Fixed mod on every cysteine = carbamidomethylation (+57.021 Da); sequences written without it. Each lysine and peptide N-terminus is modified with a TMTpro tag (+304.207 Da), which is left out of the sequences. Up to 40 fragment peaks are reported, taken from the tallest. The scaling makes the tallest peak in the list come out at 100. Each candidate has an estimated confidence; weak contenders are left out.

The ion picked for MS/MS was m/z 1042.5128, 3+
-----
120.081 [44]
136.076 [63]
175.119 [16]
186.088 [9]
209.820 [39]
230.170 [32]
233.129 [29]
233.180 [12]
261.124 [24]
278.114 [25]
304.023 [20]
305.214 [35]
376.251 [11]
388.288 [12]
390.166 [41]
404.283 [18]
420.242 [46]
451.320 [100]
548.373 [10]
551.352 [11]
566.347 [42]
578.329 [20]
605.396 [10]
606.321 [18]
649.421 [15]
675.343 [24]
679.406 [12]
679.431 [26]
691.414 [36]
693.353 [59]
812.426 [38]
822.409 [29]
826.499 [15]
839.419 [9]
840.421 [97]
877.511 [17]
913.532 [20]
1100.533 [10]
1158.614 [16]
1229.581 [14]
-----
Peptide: DWSFPYEYNYGLQGGMSFLDK
Confidence in the match: 0.99
Other contenders: none in contention
Calculated mass: 3124.5138 Da
Precursor error: +0.9 ppm
Measured neutral mass: 3124.517 Da
Interpreted peaks: 120.081: imm(F), 136.076: imm(Y), 186.088: int QG, 233.129: int PY-28, 261.124: int PY, 278.114: int YN, 305.214: cleaved tag, 390.166: int PYE, 420.242: b1, 451.320: y1, 566.347: y2, 578.329: a2, 606.321: b2, 675.343: b3-18, 679.431: y3, 693.353: b3, 812.426: a4, 822.409: b4-18, 826.499: y4, 840.421: b4, 913.532: y5, 1100.533: b6, 1158.614: y8, 1229.581: b7

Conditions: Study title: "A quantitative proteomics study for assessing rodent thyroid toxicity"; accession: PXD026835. Biological source: Rattus norvegicus. Conditions of this sample: strain: Wistar (RjHan:WI), male; material: liver; fraction: 1. Digestion enzyme: trypsin. Measured on Q Exactive HF (HCD).